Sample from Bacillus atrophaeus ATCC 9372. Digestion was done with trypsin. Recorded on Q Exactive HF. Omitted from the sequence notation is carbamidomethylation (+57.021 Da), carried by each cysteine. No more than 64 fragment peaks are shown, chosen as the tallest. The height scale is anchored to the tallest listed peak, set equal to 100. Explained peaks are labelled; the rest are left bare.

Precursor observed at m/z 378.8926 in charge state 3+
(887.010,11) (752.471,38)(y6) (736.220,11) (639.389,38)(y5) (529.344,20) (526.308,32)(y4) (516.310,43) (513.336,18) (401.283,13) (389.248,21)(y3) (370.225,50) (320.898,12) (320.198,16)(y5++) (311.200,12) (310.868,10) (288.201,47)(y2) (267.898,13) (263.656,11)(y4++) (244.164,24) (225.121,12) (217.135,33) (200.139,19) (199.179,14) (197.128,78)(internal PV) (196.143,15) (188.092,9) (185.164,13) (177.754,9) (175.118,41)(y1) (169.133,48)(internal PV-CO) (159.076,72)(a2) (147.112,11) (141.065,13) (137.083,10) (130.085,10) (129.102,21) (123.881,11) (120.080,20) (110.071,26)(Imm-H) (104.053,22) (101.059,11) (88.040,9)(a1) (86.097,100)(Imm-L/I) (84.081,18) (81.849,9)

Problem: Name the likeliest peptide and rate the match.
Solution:
#1 DAPVIIHTLR 99%

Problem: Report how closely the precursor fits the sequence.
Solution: Computed m/z 378.8925, giving +0.2 ppm error.

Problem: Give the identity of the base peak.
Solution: That peak, m/z 86.097, is Imm-L/I: the immonium ion of leucine or isoleucine.